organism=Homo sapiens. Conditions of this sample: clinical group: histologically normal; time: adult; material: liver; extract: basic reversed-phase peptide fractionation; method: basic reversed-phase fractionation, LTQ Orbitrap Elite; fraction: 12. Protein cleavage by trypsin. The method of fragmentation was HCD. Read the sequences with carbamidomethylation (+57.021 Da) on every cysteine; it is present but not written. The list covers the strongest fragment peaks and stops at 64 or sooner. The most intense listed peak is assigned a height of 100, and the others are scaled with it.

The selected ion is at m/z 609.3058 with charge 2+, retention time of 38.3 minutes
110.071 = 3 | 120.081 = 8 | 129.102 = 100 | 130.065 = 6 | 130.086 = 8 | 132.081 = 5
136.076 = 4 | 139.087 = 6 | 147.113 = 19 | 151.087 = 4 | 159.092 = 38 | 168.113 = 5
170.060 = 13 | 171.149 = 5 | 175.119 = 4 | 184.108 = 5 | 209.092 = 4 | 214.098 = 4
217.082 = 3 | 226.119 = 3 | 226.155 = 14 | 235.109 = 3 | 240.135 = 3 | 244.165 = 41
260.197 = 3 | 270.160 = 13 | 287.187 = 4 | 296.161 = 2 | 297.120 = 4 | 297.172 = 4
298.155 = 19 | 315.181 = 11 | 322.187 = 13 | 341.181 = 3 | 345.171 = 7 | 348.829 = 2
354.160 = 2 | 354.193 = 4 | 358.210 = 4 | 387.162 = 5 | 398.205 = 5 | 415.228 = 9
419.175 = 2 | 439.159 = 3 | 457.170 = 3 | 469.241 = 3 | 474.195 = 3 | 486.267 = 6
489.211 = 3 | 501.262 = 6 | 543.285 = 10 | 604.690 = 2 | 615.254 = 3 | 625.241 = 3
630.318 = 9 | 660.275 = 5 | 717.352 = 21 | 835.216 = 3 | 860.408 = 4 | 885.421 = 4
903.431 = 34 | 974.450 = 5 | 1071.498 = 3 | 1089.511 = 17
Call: KWWSSGAGNPK 99%
PTMs: none
Molecular formula: C56H80N16O15
Precursor mass error: -1.5 ppm
Bond coverage: 10 of 10
Species: Homo sapiens
Peaks accounted for:
129.102 → y1-H2O+
244.165 → y2+
159.092 → imm. W
903.431 → y9+
717.352 → y8+
298.155 → b2-NH3+
147.113 → y1+
1089.511 → y10+
226.155 → y2-H2O+
315.181 → b2+
543.285 → y6+
630.318 → y7+
415.228 → y4+
130.086 → y1-NH3+
486.267 → y5+
501.262 → b3+
974.450 → b9+
398.205 → y4-NH3+
287.187 → a2+
297.172 → b2-H2O+
860.408 → b8+
358.210 → y3+
885.421 → y9-H2O+
341.181 → y3-NH3+
1071.498 → b10+
469.241 → y5-NH3+